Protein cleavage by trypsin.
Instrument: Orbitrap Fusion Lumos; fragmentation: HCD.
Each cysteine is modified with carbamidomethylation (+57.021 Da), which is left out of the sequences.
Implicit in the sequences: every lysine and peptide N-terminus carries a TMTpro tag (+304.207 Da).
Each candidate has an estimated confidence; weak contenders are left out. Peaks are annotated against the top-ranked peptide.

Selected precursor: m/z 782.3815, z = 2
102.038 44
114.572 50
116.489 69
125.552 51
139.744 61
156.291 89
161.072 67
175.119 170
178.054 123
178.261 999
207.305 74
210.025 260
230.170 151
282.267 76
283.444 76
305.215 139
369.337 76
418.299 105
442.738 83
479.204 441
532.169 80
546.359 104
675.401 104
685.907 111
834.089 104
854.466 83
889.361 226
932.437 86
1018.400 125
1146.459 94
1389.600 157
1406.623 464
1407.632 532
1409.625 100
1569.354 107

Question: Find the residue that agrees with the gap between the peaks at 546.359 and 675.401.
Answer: Difference 129.042, in line with glutamate (E) (residue mass 129.043).

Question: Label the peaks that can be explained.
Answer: 175.119 is y1 +R; 479.204 is y4 +CSG; 889.361 is y8; 1018.400 is y9 +E; 1146.459 is y10 +Q; 418.299 is b1 +L; 546.359 is b2 +Q; 675.401 is b3 +E; 305.215 is intact tag

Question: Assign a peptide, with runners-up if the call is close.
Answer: LQEGHTDCSGR
Estimated confidence: confident, 99%
Other possibilities: none found

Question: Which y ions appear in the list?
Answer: y1, y4, y8, y9 and y10.

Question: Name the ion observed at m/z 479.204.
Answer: The peak at m/z 479.204 comes from y4, that is, the last 4 residues (CSGR), charge 1+.

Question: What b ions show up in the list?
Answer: b1, b2 and b3.